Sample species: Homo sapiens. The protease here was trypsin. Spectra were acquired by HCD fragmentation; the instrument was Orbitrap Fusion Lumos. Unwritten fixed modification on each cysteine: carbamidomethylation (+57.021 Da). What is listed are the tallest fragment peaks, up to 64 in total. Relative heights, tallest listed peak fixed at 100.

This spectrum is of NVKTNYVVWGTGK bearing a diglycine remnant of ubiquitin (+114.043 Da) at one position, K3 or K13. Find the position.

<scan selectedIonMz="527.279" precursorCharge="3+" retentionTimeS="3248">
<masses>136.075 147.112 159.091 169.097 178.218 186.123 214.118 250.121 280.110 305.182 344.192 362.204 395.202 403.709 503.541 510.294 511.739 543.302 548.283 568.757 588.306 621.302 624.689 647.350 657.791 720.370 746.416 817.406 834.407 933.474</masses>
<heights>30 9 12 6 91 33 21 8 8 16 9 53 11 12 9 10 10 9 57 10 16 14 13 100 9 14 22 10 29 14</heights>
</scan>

The modification is assigned to K3: NVK[+114.0429]TNYVVWGTGK. The ions y4 at 362.204, y5 at 548.283 and y6 at 647.350 fit K3 and not K13.

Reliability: 0.99
Fragment assignments: 136.075 = imm. Y; 147.112 = y1; 159.091 = imm. W; 186.123 = a2; 214.118 = b2; 305.182 = y3; 344.192 = y4-H2O; 362.204 = y4; 548.283 = y5; 621.302 = K[+114.0429]TNY internal; 647.350 = y6; 746.416 = y7; 834.407 = b6; 933.474 = b7